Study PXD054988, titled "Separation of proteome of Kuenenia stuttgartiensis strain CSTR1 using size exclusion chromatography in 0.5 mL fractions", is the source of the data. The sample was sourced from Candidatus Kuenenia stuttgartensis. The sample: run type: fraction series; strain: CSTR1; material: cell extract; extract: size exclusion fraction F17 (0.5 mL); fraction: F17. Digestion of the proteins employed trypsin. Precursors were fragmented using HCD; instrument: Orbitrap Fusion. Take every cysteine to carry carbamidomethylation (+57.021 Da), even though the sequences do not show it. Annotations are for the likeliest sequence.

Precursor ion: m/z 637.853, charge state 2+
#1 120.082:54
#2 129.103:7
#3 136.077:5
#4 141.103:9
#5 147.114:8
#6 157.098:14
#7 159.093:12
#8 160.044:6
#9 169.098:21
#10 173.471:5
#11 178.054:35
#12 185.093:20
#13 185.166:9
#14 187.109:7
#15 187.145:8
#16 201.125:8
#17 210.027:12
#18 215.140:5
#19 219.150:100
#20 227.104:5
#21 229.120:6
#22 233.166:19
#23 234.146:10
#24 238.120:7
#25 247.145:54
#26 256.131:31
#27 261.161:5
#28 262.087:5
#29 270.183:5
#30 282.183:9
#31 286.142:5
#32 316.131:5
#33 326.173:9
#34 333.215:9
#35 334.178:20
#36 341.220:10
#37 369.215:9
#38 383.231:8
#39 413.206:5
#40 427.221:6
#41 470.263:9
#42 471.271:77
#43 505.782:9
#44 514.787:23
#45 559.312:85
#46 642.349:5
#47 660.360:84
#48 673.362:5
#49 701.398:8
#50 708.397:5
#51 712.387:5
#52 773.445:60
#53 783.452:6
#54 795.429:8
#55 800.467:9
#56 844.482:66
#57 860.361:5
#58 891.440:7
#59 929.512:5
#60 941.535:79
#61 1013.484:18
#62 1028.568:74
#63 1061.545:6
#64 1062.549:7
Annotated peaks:
| m/z | ion |
|---|---|
| 219.150 | a2 |
| 559.312 | y5 |
| 660.360 | y6 |
| 941.535 | y9 |
| 471.271 | y9 2+ |
| 1028.568 | y10 |
| 844.482 | y8 |
| 773.445 | y7 |
| 120.082 | imm. F |
| 247.145 | b2 |
| 256.131 | int. SPA |
| 514.787 | y10 2+ |
| 169.098 | int. PA |
| 334.178 | b3 |
| 185.093 | int. SP |
| 157.098 | int. SP-CO |
| 234.146 | y2 |
| 326.173 | int. PEV |
| 282.183 | int. PAI |
| 369.215 | int. SPAI |
| 333.215 | y3 |
| 141.103 | int. PA-CO |
| 505.782 | y10-H2O 2+ |
| 147.114 | y1 |
| 383.231 | int. PAIT |
| 187.145 | int. IT-CO |
| 201.125 | int. EV-CO |
| 238.120 | int. SPA-H2O |
| 129.103 | y1-H2O |
| 187.109 | int. VS |
| 427.221 | int. TPEV |
| 229.120 | int. EV |
| 215.140 | int. IT |
| 227.104 | int. PE |
| 642.349 | y6-H2O |
| 413.206 | int. PEVS |
Likeliest peptide: FVSPAITPEVSK - secure, 99%
Mods: none
Monoisotopic mass: 1273.6918 Da